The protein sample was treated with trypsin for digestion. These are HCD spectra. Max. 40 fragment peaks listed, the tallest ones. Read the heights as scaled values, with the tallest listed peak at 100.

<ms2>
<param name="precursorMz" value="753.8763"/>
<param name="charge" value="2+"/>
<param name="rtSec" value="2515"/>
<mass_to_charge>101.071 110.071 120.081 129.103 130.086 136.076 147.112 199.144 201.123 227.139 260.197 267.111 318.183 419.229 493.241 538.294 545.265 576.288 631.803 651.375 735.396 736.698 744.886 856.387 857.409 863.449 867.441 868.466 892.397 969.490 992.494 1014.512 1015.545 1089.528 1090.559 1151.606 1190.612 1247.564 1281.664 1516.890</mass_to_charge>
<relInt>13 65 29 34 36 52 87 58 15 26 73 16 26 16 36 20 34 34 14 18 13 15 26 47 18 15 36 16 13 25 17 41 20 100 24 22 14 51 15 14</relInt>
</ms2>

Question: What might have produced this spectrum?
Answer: [+42.0106]-ALEHFTDLYDIK (prob. 0.99)

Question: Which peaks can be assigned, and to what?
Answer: y1 147.11 | y2 260.20 | y4 538.29 | y5 651.38 | y7 867.44 | y8 1014.51 | y9^2 576.29 | b2 227.14 | b4 493.24 | b7 856.39 | b10 1247.56 | y1-H2O 129.10 | y1-NH3 130.09 | y10-H2O^2 631.80 | a2 199.14 | precursor-H2O^2 744.89 | int EH 267.11 | immonium H 110.07 | immonium F 120.08 | immonium Y 136.08